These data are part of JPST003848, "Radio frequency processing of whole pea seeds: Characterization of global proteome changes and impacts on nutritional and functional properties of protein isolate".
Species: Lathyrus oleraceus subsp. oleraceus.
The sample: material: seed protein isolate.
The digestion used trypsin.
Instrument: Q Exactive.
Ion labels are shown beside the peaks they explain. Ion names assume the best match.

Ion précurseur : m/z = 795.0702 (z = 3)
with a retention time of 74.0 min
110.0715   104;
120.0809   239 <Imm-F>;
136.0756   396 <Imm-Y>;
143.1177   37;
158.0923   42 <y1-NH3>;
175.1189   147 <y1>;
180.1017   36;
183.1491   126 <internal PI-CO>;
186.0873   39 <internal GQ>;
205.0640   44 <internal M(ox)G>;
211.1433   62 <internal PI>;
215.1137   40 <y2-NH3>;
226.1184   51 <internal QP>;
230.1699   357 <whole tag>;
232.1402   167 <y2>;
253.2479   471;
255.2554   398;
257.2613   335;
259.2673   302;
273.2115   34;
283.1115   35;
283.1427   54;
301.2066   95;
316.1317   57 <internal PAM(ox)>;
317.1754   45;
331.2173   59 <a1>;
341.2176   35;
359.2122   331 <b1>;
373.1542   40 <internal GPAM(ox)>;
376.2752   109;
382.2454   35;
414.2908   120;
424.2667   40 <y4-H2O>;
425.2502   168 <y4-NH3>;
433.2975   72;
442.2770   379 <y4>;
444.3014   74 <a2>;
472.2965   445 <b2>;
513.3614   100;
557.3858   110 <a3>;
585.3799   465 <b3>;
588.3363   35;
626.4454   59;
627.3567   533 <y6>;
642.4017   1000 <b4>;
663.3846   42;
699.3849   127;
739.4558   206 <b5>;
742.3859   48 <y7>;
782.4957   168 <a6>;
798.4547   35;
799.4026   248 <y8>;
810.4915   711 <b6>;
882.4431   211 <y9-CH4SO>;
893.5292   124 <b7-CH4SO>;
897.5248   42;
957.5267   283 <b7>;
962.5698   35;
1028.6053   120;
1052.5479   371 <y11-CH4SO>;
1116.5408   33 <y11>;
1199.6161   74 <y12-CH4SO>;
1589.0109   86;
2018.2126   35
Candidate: (tmt)-ELIGPAM(ox)YFGLM(ox)GDGQPIGR
Estimated confidence: 99%
PTMs: a TMT 6/10/11-plex tag on the N-terminus, oxidation on M7 and oxidation on M12
Chemical formula: C103[13C]4H168N25[15N]O31S2
Error: -1.1 ppm
Intensity explained: 72%
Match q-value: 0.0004
Likely interfering peptide: (tmt)-AIVIVTVTEGK(tmt) (2+, m/z 794.51): y1 376.2752, b2 414.2908, y2 433.2975, b3 513.3614, b4 626.4454, y4 663.3846, y7 962.5698